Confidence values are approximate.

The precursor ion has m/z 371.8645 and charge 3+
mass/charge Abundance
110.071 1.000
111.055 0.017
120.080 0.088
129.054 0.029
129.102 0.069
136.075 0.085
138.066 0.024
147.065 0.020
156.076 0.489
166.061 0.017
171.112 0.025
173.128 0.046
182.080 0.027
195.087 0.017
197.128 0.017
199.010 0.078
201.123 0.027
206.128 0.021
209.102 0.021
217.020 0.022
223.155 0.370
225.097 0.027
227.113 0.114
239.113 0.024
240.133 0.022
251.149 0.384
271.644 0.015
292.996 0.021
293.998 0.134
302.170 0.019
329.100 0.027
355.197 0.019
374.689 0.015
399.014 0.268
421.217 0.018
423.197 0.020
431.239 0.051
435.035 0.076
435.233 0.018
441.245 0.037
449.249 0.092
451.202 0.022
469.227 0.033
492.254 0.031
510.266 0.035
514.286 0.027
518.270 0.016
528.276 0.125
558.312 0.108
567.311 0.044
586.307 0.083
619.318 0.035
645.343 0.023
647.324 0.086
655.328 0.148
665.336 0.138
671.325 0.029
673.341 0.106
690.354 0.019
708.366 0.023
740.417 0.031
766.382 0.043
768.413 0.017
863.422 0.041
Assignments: y1+ +H (156.076) | y2+ +A (227.113) | y4+ +IT (441.245) | y5+ +S (528.276) | y6+ +H (665.336) | y7+ +T (766.382) | b2+ +HL (251.149) | b4+ +PT (449.249) | b5+ +H (586.307) | b6+ +S (673.341) | y1-H2O+ (138.066) | y2-H2O+ (209.102) | y5-H2O+ (510.266) | y6-H2O+ (647.324) | y7-H2O++ (374.689) | b4-H2O+ (431.239) | b6-H2O+ (655.328) | b7-H2O+ (768.413) | b8-H2O++ (435.233) | a2+ (223.155) | a5+ (558.312) | a6+ (645.343) | internal-SI-CO (173.128) | internal-SI (201.123) | internal-HS (225.097) | internal-TH (239.113) | internal-SIT (302.170) | internal-PTHS (423.197) | H immonium (110.071)
Best hit: HLPTHSITAH
Estimated confidence: 0.99
PTMs: none; Precursor mass error: -0.9 ppm; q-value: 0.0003; Neutral mass: 1112.572 Da

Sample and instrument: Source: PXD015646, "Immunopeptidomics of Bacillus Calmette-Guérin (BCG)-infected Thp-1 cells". Conditions of this sample: organism: Homo sapiens infected with Mycobacterium bovis BCG; strain: THP-1; material: macrophage-like cells (PMA-differentiated); treatment: infection with BCG-GFP; extract: HLA class I-bound peptides (W6/32 immunoprecipitation); fraction: pooled odd HPLC fractions. No digest: the peptides were measured without adding a protease. Instrument for these spectra: Orbitrap Fusion Lumos.